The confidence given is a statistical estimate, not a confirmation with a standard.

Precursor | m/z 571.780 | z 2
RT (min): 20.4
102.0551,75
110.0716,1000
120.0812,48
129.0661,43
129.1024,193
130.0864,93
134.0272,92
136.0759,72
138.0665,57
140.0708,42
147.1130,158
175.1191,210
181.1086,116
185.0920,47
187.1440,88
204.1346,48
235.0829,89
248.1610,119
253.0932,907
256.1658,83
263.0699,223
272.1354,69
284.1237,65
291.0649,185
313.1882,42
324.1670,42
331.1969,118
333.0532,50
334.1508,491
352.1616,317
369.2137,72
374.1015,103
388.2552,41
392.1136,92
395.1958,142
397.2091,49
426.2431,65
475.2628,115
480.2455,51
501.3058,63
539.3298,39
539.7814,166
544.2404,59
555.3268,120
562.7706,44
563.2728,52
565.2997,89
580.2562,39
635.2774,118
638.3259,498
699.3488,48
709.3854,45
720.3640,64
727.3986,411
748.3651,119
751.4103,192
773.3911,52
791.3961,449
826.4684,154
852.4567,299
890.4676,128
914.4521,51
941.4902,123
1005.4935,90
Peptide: HDVPEGIM(+15.99)TK (prob. 99%)
Backbone bonds with an ion: 8 of 9
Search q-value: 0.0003
Source protein: Acetyl-coenzyme A carboxylase carboxyl transferase subunit beta (accD, A0AAP7N5Z2)
Position in protein: 22-31
Organism: Bacillus amyloliquefaciens
Neutral mass: 1141.545 Da
Order not fixed by the main ion series: P4-E5
Marked peaks: 102.0551 [imm(E)]; 110.0716 [imm(H)]; 129.1024 [y1-18]; 130.0864 [y1-17]; 147.1130 [y1]; 235.0829 [b2-18]; 248.1610 [y2]; 253.0932 [b2]; 284.1237 [int PEG]; 324.1670 [a3]; 331.1969 [y3-64]; 334.1508 [b3-18]; 352.1616 [b3]; 395.1958 [y3]; 397.2091 [int PEGI]; 501.3058 [y5-64]; 539.7814 [precursor-64^2+]; 544.2404 [int PEGIM(+15.99)]; 562.7706 [precursor-18^2+]; 563.2728 [precursor-18^2+ isotope]; 565.2997 [y5]; 635.2774 [b6]; 720.3640 [a7]; 727.3986 [y7-64]; 748.3651 [b7]; 773.3911 [y7-18]; 791.3961 [y7]; 826.4684 [y8-64]; 890.4676 [y8]; 941.4902 [y9-64]; 1005.4935 [y9]

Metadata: Species: Bacillus amyloliquefaciens. Experimental condition: strain: Ba168 (CGMCC 6462); material: culture supernatant proteins; medium: inorganic nitrogen medium (glucose, ammonium sulfate); time: 72 h; extract: ammonium sulfate precipitate, tryptic digest. Proteolytic enzyme: trypsin. Measured on Q Exactive.